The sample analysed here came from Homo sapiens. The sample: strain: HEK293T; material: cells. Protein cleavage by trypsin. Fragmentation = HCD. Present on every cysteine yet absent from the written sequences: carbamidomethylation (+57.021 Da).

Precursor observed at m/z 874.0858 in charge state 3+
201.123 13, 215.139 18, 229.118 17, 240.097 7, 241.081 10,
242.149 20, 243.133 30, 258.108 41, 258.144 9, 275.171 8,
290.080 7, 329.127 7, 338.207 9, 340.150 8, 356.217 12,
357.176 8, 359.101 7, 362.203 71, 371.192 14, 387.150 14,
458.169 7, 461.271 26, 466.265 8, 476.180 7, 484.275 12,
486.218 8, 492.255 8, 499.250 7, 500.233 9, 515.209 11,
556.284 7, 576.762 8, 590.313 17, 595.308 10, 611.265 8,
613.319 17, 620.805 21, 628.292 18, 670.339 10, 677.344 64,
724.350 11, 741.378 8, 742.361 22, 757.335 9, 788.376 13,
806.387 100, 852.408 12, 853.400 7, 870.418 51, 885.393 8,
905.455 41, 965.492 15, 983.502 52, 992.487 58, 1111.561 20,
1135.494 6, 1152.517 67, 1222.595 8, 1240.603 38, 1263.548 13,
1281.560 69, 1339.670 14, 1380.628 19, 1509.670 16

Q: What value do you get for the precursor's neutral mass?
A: Take the m/z, subtract 1.00728, multiply what remains by 3, and you get 2619.236 Da.

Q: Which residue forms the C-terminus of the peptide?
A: Lysine (K).

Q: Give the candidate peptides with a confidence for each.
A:
* ELIQEEQIQEVECSVESEVSQK - 0.99

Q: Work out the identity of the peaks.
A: 201.123 = internal EV-CO, 215.139 = a_2, 229.118 = internal EV, 240.097 = internal QE-H2O, 242.149 = internal IQ, 243.133 = b_2, 258.108 = internal QE, 258.144 = y_2-NH3, 275.171 = y_2, 290.080 = internal EC, 338.207 = b_3-H2O, 356.217 = b_3, 357.176 = internal QEV, 362.203 = y_3, 371.192 = internal IQE, 387.150 = internal QEE, 461.271 = y_4, 466.265 = b_4-H2O, 476.180 = internal VECS, 484.275 = b_4, 486.218 = internal QEVE, 499.250 = internal EQIQ, 500.233 = internal IQEE, 515.209 = internal QEEQ, 576.762 = y_10²⁺, 590.313 = y_5, 595.308 = b_5-H2O, 613.319 = b_5, 677.344 = y_6, 724.350 = b_6-H2O, 742.361 = b_6, 788.376 = y_7-H2O, 806.387 = y_7, 852.408 = b_7-H2O, 853.400 = b_7-NH3, 870.418 = b_7, 905.455 = y_8, 965.492 = b_8-H2O, 983.502 = b_8, 992.487 = y_9, 1111.561 = b_9, 1135.494 = y_10-NH3, 1152.517 = y_10, 1222.595 = b_10-H2O, 1240.603 = b_10, 1263.548 = y_11-H2O, 1281.560 = y_11, 1339.670 = b_11, 1380.628 = y_12, 1509.670 = y_13

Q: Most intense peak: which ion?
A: Ion: y_7. m/z: 806.387. Corresponds to the last 7 residues (ESEVSQK), charge 1+.

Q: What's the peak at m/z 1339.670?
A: m/z 1339.670 = b_11; the first 11 residues (ELIQEEQIQEV), charge 1+.